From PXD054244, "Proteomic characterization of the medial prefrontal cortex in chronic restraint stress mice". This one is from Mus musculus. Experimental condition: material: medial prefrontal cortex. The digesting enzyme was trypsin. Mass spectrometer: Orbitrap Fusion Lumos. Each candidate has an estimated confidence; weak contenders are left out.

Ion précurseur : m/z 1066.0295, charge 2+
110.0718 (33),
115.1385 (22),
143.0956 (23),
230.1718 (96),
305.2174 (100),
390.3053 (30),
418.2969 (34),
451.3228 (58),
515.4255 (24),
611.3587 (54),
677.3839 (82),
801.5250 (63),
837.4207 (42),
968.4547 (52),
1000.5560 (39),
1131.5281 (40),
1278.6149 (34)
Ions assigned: 451.3228 = y1 +K[TMTpro]; 611.3587 = y2 +C[Carbamidomethyl]; 1000.5560 = y5 +FLE; 418.2969 = b1 +[TMTpro]-L; 677.3839 = b4 +GSD; 837.4207 = b5 +C[Carbamidomethyl]; 968.4547 = b6 +M; 1131.5281 = b7 +Y; 1278.6149 = b8 +F; 390.3053 = a1; 305.2174 = tag ion
Peptide matches:
* [TMTpro]-LGSDC[Carbamidomethyl]MYFLEC[Carbamidomethyl]K[TMTpro], 99%
Modifications: a TMTpro tag on the N-terminus, carbamidomethylation on C5, carbamidomethylation on C11 and a TMTpro tag on K12; Elemental formula: C81[13C]14H149N17[15N]4O27S3; Theoretical neutral mass: 2130.0445 Da; Error: -0.0 ppm; Cleavages seen: 8 of 11; Source protein: E3 ubiquitin-protein ligase RNF14 (Rnf14, Q9JI90); Residues: 229-240; Organism: Mus musculus